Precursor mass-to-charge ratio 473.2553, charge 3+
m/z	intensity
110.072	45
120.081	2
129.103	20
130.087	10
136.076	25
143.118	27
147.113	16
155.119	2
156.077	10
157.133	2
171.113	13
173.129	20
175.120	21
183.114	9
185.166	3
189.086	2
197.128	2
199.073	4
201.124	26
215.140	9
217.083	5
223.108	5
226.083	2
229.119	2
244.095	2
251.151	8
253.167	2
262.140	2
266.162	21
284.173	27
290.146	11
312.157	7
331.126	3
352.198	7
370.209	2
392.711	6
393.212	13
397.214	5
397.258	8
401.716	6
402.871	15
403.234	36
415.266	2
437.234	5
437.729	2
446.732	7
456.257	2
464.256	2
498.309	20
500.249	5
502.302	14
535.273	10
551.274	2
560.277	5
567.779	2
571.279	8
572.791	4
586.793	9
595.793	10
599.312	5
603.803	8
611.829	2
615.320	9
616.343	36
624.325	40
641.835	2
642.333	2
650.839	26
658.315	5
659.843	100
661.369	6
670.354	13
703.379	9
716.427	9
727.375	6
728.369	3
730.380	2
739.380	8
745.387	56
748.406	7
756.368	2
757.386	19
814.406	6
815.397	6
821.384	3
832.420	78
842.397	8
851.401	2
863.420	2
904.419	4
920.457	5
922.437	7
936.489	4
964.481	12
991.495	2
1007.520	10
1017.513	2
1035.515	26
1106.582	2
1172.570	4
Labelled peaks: y1 at 147.113 | y2 at 284.173 | y3 at 397.258 | y4 at 498.309 | y5 at 661.369 | y6 at 748.406 | y9++ at 567.779 | y10++ at 624.325 | y11++ at 659.843 | b2 at 171.113 | b6 at 670.354 | b7 at 757.386 | b8 at 920.457 | y1-H2O at 129.103 | y1-NH3 at 130.087 | y2-H2O at 266.162 | y10-H2O++ at 615.320 | y11-H2O++ at 650.839 | b7-H2O at 739.380 | a2 at 143.118 | TLH internal at 352.198 | ALRN[+0.9840] internal at 456.257 | LRN[+0.9840]D internal at 500.249 | immonium H at 110.072 | immonium Y at 136.076
Shortlist: {"VALRN[+0.9840]DSYTLHK": "high, 99%"}
Mods: deamidation on N5
Chemical formula: C62H100N18O20
Theoretical neutral mass: 1416.7361 Da
Explained intensity: 42%
Bonds covered: 9 of 11
From protein: 26S proteasome regulatory subunit 8 (PSMC5, P62195)
Position in protein: 114-125
Observed mass: 1416.744 Da
Residues the ladder does not order: R4-D6

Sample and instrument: The specimen is from Homo sapiens. Enzyme: trypsin. How were the ions fragmented? By HCD.